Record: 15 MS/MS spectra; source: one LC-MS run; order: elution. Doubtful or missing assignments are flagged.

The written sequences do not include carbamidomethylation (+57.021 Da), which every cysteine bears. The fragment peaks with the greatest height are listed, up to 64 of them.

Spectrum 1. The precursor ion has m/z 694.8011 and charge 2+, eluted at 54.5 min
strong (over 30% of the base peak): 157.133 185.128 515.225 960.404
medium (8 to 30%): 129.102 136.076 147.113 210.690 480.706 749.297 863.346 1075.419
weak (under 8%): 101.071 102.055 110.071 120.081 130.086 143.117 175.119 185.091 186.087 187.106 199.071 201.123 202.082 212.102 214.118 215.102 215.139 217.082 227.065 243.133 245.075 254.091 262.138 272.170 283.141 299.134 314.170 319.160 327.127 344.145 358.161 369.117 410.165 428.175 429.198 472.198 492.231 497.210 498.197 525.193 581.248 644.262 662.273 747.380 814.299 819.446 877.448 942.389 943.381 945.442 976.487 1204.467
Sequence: ALEDPNS[Formyl]EWGDK
Match confidence: 25%
Competing matches: other (confidence 75%)
Matched peaks: [(147.113, "y1"), (262.138, "y2"), (319.160, "y3"), (749.297, "y6"), (863.346, "y7"), (960.404, "y8"), (480.706, "y8^2"), (1075.419, "y9"), (1204.467, "y10"), (185.128, "b2"), (314.170, "b3"), (429.198, "b4"), (129.102, "y1-H2O"), (130.086, "y1-NH3"), (942.389, "y8-H2O"), (943.381, "y8-NH3"), (472.198, "y8-NH3^2"), (157.133, "a2"), (212.102, "internal-PN"), (215.139, "internal-LE-CO"), (217.082, "internal-ED-CO"), (227.065, "internal-ED-H2O"), (243.133, "internal-LE"), (245.075, "internal-ED"), (327.127, "internal-DPN"), (358.161, "internal-LED"), (102.055, "immonium E")]

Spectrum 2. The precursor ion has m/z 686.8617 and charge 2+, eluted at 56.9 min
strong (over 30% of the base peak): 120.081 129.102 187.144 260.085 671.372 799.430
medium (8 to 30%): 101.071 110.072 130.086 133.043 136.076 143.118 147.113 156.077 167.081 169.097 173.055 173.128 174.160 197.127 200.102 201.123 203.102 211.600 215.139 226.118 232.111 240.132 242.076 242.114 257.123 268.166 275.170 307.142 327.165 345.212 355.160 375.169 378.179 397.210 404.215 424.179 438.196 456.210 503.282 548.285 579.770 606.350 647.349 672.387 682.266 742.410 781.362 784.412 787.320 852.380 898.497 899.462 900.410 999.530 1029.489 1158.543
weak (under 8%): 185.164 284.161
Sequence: DGSITVGAPAVEGAK as its M+1 isotope
Match confidence: 99%
Matched peaks: [(147.113, "y1"), (275.170, "y3"), (404.215, "y4"), (503.282, "y5"), (671.372, "y7"), (742.410, "y8"), (799.430, "y9"), (898.497, "y10"), (173.055, "b2"), (260.085, "b3"), (129.102, "y1-H2O"), (130.086, "y1-NH3"), (201.123, "y2-NH3"), (242.076, "b3-H2O"), (355.160, "b4-H2O"), (456.210, "b5-H2O"), (226.118, "internal-GAP"), (240.132, "internal-APA"), (268.166, "internal-PAV"), (397.210, "internal-PAVE"), (672.387, "y7 13C")]

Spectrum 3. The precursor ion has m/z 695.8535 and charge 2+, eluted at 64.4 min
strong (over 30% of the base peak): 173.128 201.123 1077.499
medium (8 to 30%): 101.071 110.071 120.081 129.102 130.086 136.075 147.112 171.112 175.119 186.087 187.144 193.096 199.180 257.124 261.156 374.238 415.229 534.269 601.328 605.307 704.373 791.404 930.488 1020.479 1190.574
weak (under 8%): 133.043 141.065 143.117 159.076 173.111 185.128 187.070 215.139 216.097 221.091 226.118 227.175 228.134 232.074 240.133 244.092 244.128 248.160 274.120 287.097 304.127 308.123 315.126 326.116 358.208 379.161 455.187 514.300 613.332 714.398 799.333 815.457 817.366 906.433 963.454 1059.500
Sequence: SLIGGGDSVACINK
Match confidence: 99%
Matched peaks: [(147.112, "y1"), (261.156, "y2"), (374.238, "y3"), (534.269, "y4"), (605.307, "y5"), (704.373, "y6"), (791.404, "y7"), (906.433, "y8"), (963.454, "y9"), (1020.479, "y10"), (1077.499, "y11"), (1190.574, "y12"), (201.123, "b2"), (129.102, "y1-H2O"), (130.086, "y1-NH3"), (244.128, "y2-NH3"), (173.128, "a2"), (143.117, "internal-IG-CO"), (171.112, "internal-IG"), (199.180, "internal-LI-CO"), (227.175, "internal-LI"), (228.134, "internal-IN"), (232.074, "internal-AC"), (274.120, "internal-CI"), (287.097, "internal-GGGD"), (133.043, "immonium C(cam)")]

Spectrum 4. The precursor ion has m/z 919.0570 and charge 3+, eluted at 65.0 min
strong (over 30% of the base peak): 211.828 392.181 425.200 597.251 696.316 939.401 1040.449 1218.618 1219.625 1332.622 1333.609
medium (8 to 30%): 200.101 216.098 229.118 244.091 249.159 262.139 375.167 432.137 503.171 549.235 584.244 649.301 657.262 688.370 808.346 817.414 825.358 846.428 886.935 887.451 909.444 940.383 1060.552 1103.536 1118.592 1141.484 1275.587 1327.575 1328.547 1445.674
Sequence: TTNSYGLSGGDDASTDATTNEVGDYDK as its M+1 isotope
Match confidence: 90%
Matched peaks: [(262.139, "y2"), (425.200, "y3"), (597.251, "y5"), (696.316, "y6"), (825.358, "y7"), (939.401, "y8"), (1040.449, "y9"), (1141.484, "y10"), (549.235, "b5-H2O")]

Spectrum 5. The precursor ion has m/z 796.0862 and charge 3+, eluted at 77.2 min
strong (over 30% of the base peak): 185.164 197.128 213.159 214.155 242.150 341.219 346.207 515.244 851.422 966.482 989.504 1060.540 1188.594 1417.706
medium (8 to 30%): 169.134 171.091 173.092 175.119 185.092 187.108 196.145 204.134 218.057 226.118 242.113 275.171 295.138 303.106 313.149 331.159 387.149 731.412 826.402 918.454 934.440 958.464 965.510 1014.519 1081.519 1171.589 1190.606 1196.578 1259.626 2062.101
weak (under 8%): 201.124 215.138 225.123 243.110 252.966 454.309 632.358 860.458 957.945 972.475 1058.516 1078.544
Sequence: VLQLPSSDKPNNQIGGYEVAAGK as its M+1 isotope
Match confidence: 90%
Matched peaks: [(204.134, "y2"), (275.171, "y3"), (346.207, "y4"), (851.422, "y9"), (1417.706, "y14"), (966.482, "y19^2"), (213.159, "b2"), (341.219, "b3"), (454.309, "b4"), (187.108, "y2-NH3"), (1188.594, "y12-H2O"), (1014.519, "y20-NH3^2"), (1078.544, "y21-NH3^2"), (185.164, "a2"), (185.092, "internal-PS"), (214.155, "internal-LQ-CO"), (242.150, "internal-LQ"), (243.110, "internal-NQ"), (313.149, "internal-SDK-H2O"), (331.159, "internal-SDK"), (387.149, "internal-PSSD"), (515.244, "internal-PSSDK")]

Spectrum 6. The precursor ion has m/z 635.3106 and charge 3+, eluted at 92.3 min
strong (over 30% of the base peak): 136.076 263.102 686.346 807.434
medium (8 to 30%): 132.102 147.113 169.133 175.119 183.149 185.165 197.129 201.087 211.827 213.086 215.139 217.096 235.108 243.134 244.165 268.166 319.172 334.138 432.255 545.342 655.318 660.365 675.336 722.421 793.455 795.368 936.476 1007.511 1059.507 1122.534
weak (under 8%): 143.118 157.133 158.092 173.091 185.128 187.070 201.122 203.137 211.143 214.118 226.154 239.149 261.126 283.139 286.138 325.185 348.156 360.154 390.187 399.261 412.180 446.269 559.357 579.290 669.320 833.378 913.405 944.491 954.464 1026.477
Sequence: LEIGDFPIN[Deamidated]AM[Oxidation]PGQEQK
Match confidence: 60%
Competing matches: LEIGDFPINAM[Oxidation]PGQEQK as its M+1 isotope (confidence 10%); other (confidence 30%)
Matched peaks, assuming the first: [(147.113, "y1"), (686.346, "y6"), (833.378, "y7"), (243.134, "b2"), (675.336, "b6"), (669.320, "y6-NH3"), (215.139, "a2")]

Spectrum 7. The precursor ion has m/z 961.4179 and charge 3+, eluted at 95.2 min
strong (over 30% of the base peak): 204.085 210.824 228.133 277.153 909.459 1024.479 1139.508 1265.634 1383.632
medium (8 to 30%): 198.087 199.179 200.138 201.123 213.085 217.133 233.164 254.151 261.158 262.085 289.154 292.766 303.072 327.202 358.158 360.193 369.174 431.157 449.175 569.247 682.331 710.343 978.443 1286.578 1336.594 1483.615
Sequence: QSYSM[Oxidation]VDDTHYGVPFDN[Deamidated]GAVIACYR
Match confidence: 85%
Competing matches: other (confidence 15%)
Matched peaks: [(569.247, "y4"), (682.331, "y5"), (909.459, "y8"), (1024.479, "y9"), (1139.508, "y10"), (1286.578, "y11"), (1383.632, "y12"), (198.087, "b2-H2O"), (228.133, "internal-GAV"), (254.151, "internal-GVP"), (449.175, "internal-SM[Oxidation]VD")]

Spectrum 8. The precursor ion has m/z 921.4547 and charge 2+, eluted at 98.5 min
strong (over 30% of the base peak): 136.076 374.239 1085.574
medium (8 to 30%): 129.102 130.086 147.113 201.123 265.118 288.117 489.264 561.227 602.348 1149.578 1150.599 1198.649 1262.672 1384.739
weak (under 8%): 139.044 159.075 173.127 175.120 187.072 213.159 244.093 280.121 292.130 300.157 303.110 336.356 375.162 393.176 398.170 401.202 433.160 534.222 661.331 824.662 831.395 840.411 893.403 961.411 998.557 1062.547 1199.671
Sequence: GAYTGEISAEM[Oxidation]LLDAGVK as its M+1 isotope
Match confidence: 99%
Matched peaks: [(147.113, "y1"), (374.239, "y4"), (489.264, "y5"), (602.348, "y6"), (1062.547, "y10"), (1149.578, "y11"), (1262.672, "y12"), (292.130, "b3"), (393.176, "b4"), (129.102, "y1-H2O"), (130.086, "y1-NH3"), (998.557, "y10-CH4SO"), (1085.574, "y11-CH4SO"), (1198.649, "y12-CH4SO"), (1384.739, "y14-CH4SO"), (375.162, "b4-H2O"), (561.227, "b6-H2O"), (159.075, "internal-TG"), (173.127, "internal-IS-CO"), (187.072, "internal-GE"), (201.123, "internal-IS"), (244.093, "internal-DAG"), (265.118, "internal-YT"), (288.117, "internal-TGE"), (300.157, "internal-GEI"), (401.202, "internal-TGEI"), (136.076, "immonium Y"), (1150.599, "y11 13C"), (1199.671, "y12-CH4SO 13C")]

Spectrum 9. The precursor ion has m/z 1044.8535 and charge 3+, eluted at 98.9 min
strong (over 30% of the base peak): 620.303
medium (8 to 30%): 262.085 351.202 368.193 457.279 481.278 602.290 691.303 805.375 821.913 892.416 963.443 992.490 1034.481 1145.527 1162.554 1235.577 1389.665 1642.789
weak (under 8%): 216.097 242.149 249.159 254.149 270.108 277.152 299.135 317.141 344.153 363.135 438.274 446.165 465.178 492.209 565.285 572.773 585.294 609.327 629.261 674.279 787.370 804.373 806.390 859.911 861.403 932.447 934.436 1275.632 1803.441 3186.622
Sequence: M[Oxidation]NTTQVLGALQSQTPGVNIQAASGQPGDGFK as its M+1 isotope
Match confidence: 99%
Matched peaks: [(351.202, "y3"), (620.303, "y6"), (805.375, "y8"), (892.416, "y9"), (963.443, "y10"), (1034.481, "y11"), (1162.554, "y12"), (1275.632, "y13"), (1389.665, "y14"), (1642.789, "y17"), (821.913, "y17^2"), (262.085, "b2"), (363.135, "b3"), (691.303, "b6"), (804.373, "b7"), (861.403, "b8"), (932.447, "b9"), (277.152, "y2-NH3"), (602.290, "y6-H2O"), (1145.527, "y12-NH3"), (572.773, "y12-H2O^2"), (299.135, "b3-CH4SO"), (446.165, "b4-H2O"), (674.279, "b6-NH3"), (787.370, "b7-NH3"), (216.097, "internal-NT"), (242.149, "internal-LQ"), (254.149, "internal-PGV"), (270.108, "internal-PGD"), (317.141, "internal-NTT"), (344.153, "internal-QSQ"), (368.193, "internal-PGVN"), (481.278, "internal-PGVNI"), (609.327, "internal-PGVNIQ"), (806.390, "y8 13C")]

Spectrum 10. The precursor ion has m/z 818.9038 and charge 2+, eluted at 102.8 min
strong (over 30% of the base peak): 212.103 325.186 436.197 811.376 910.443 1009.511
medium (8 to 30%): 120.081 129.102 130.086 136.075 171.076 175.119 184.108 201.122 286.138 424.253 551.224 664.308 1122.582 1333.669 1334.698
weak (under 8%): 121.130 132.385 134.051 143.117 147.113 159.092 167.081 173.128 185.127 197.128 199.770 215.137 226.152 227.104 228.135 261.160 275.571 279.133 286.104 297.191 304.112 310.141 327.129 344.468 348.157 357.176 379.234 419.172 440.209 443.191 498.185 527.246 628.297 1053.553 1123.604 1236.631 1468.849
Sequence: TSDPNLVVFLDTCR
Match confidence: 99%
Matched peaks: [(175.119, "y1"), (436.197, "y3"), (551.224, "y4"), (664.308, "y5"), (811.376, "y6"), (910.443, "y7"), (1009.511, "y8"), (1122.582, "y9"), (1236.631, "y10"), (304.112, "b3"), (628.297, "b6"), (419.172, "y3-NH3"), (171.076, "b2-H2O"), (286.104, "b3-H2O"), (498.185, "b5-NH3"), (184.108, "internal-PN-CO"), (212.103, "internal-PN"), (228.135, "internal-NL"), (261.160, "internal-FL"), (325.186, "internal-PNL"), (327.129, "internal-DPN"), (424.253, "internal-PNLV"), (440.209, "internal-DPNL"), (120.081, "immonium F"), (1123.604, "y9 13C")]

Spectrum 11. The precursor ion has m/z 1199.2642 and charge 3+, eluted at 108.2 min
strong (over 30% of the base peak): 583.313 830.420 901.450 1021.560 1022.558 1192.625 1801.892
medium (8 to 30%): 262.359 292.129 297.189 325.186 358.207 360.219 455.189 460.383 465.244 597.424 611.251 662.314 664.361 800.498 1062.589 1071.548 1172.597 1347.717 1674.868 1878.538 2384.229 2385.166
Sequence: AATVSAN[Deamidated]GFYQVPVIASDPQNDGVEFDKGALAAAAK as its M+2 isotope
Match confidence: 55%
Competing matches: other (confidence 45%)
Matched peaks: [(360.219, "y4"), (800.498, "y9"), (1062.589, "y11"), (1347.717, "y14"), (1801.892, "y18"), (901.450, "y18^2"), (2384.229, "y24"), (1192.625, "y24^2"), (325.186, "b4-H2O"), (2385.166, "b24-H2O"), (292.129, "internal-YQ"), (455.189, "internal-DPQN"), (583.313, "internal-PVIASD")]

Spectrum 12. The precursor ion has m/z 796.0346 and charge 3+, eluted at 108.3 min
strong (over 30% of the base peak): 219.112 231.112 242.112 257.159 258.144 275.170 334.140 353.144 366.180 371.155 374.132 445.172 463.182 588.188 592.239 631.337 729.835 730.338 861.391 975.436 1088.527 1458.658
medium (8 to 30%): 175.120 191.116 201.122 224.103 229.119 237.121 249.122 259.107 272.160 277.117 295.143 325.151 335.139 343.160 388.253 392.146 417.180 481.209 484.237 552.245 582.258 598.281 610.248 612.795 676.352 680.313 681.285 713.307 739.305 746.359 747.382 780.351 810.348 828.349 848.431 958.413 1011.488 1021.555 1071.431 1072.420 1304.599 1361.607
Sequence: EFDAFFAVPGSEINDDNEIQK as its M+1 isotope
Match confidence: 99%
Matched peaks: [(275.170, "y2"), (388.253, "y3"), (631.337, "y5"), (746.359, "y6"), (861.391, "y7"), (975.436, "y8"), (1088.527, "y9"), (1304.599, "y11"), (1361.607, "y12"), (1458.658, "y13"), (729.835, "y13^2"), (277.117, "b2"), (392.146, "b3"), (463.182, "b4"), (610.248, "b5"), (828.349, "b7"), (257.159, "y2-H2O"), (258.144, "y2-NH3"), (958.413, "y8-NH3"), (259.107, "b2-H2O"), (374.132, "b3-H2O"), (445.172, "b4-H2O"), (592.239, "b5-H2O"), (739.305, "b6-H2O"), (810.348, "b7-H2O"), (249.122, "a2"), (582.258, "a5"), (191.116, "internal-AF-CO"), (219.112, "internal-AF"), (224.103, "internal-PGS-H2O"), (242.112, "internal-PGS"), (295.143, "internal-FF"), (334.140, "internal-FDA"), (343.160, "internal-IND"), (366.180, "internal-AFF"), (371.155, "internal-PGSE"), (481.209, "internal-FDAF"), (484.237, "internal-PGSEI"), (598.281, "internal-PGSEIN"), (335.139, "internal-FDA 13C"), (730.338, "y13^2 13C")]

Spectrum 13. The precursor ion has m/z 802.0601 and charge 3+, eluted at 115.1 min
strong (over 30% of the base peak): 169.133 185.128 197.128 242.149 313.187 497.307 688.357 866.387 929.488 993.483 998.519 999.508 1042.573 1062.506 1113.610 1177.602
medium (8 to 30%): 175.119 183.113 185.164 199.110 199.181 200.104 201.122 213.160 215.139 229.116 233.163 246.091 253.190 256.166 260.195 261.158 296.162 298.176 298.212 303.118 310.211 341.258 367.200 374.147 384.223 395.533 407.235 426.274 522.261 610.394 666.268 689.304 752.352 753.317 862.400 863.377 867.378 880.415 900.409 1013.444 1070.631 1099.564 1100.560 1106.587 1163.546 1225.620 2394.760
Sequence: MNQYETVFILTPVLSDEQM[Oxidation]K as its M+2 isotope
Match confidence: 90%
Matched peaks: [(753.317, "y6"), (1062.506, "y9"), (1163.546, "y10"), (246.091, "b2"), (374.147, "b3"), (666.268, "b5"), (866.387, "b7"), (1013.444, "b8"), (689.304, "y6-CH4SO"), (998.519, "y9-CH4SO"), (1099.564, "y10-CH4SO"), (867.378, "b7 13C"), (999.508, "y9-CH4SO 13C"), (1100.560, "y10-CH4SO 13C")]

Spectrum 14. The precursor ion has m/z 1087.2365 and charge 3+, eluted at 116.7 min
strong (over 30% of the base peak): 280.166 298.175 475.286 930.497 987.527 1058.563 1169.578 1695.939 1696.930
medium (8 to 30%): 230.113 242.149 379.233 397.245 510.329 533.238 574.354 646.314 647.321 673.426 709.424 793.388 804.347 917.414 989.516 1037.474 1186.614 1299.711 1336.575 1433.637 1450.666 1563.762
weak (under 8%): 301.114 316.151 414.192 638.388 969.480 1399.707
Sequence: VGM[Oxidation]TQIFNEDGQLIPVTVLQAGPCVVTQVK as its M+2 isotope
Match confidence: 90%
Matched peaks: [(475.286, "y4"), (574.354, "y5"), (673.426, "y6"), (930.497, "y8"), (987.527, "y9"), (1058.563, "y10"), (1186.614, "y11"), (1299.711, "y12"), (1695.939, "y16"), (533.238, "b5"), (646.314, "b6"), (793.388, "b7"), (1336.575, "b12"), (230.113, "internal-TQ"), (242.149, "internal-QI"), (280.166, "internal-PVT-H2O"), (298.175, "internal-PVT"), (301.114, "internal-DGQ"), (397.245, "internal-PVTV"), (414.192, "internal-DGQL"), (510.329, "internal-PVTVL"), (638.388, "internal-PVTVLQ"), (647.321, "b6 13C"), (1696.930, "y16 13C")]

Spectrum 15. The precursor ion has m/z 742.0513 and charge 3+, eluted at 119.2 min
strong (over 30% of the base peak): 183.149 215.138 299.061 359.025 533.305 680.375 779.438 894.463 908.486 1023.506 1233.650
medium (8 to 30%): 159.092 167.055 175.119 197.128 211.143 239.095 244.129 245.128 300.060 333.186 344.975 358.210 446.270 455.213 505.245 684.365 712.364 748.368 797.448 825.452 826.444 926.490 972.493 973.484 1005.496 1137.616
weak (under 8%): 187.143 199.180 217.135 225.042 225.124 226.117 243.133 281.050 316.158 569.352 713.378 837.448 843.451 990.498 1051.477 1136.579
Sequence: EIDKPFLM[Oxidation]PIEDVFSITGR as its M+1 isotope
Match confidence: 99%
Matched peaks: [(175.119, "y1"), (333.186, "y3"), (446.270, "y4"), (533.305, "y5"), (680.375, "y6"), (779.438, "y7"), (894.463, "y8"), (1023.506, "y9"), (1136.579, "y10"), (1233.650, "y11"), (243.133, "b2"), (843.451, "b7"), (990.498, "b8"), (316.158, "y3-NH3"), (1005.496, "y9-H2O"), (225.124, "b2-H2O"), (712.364, "b6-H2O"), (825.452, "b7-H2O"), (826.444, "b7-NH3"), (926.490, "b8-CH4SO"), (972.493, "b8-H2O"), (215.138, "a2"), (183.149, "internal-PI-CO"), (211.143, "internal-PI"), (217.135, "internal-PF-CO"), (244.129, "internal-DK"), (245.128, "internal-PF"), (358.210, "internal-PFL"), (455.213, "internal-PIED"), (505.245, "internal-PFLM[Oxidation]"), (713.378, "b6-H2O 13C"), (973.484, "b8-H2O 13C")]

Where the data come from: Recorded for this sample: organism: human gut metagenome; material: feces. Digestion: trypsin. Data acquired on Q Exactive HF.